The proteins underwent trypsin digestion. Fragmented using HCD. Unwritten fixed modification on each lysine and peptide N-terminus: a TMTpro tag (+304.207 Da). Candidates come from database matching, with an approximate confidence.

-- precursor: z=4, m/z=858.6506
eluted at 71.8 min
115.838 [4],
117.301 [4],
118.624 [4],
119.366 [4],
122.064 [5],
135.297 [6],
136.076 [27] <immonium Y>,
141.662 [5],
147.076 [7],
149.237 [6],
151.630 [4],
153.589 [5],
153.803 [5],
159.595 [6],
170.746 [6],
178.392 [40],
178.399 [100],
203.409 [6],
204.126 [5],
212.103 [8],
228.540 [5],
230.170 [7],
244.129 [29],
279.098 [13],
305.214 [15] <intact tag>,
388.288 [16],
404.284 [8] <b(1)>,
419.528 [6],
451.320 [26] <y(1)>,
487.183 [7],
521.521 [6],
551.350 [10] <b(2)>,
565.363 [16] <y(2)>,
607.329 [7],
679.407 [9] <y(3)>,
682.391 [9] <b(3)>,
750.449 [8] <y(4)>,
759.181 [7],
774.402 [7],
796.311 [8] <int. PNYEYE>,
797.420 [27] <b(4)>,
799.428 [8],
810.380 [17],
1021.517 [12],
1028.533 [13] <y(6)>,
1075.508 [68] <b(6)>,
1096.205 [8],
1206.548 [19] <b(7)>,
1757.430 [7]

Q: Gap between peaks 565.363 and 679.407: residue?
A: Subtraction gives 114.044, which matches the residue mass of asparagine (N) (114.043).

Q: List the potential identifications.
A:
- VFMDYDMMASPNYEYEIYDANNK	99%

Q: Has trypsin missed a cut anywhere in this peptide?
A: None were missed.

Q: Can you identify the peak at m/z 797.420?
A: m/z 797.420 = b(4); the first 4 residues (VFMD), charge 1+.

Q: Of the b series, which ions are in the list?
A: b1, b2, b3, b4, b6 and b7.

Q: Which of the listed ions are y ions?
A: y1, y2, y3, y4 and y6.